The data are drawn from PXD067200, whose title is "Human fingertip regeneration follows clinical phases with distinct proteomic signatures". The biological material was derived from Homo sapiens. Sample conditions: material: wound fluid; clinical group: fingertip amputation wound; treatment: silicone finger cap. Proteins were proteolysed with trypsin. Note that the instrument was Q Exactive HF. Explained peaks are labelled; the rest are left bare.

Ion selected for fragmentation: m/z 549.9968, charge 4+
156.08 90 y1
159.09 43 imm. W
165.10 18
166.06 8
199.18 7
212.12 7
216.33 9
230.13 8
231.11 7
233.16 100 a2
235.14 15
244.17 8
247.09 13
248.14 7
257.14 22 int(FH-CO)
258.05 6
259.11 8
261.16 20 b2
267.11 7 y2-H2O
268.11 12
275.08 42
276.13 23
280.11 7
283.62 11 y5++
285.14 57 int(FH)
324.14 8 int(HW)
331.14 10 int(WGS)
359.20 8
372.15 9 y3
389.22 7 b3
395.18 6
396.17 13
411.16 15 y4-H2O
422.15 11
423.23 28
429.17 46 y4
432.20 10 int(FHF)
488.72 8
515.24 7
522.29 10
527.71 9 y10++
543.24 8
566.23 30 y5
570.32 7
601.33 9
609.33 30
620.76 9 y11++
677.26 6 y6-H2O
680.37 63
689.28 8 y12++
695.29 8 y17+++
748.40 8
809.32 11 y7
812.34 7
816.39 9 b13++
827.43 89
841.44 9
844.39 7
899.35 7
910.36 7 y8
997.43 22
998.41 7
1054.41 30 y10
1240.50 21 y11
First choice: LFQFHFHWGSTNEHGSEH 99%
Mods: none; Chemical formula: C101H129N29O28; Precursor error: +0.9 ppm; Share of listed intensity explained: 51%; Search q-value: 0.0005; From protein: Carbonic anhydrase 1 (CA1, P00915); Location: 91-108; Protein's organism: Homo sapiens; Cleavage: one end was not made by the enzyme; Order taken from the database: F4-F6, G9-S10, N12-E13, S16-E17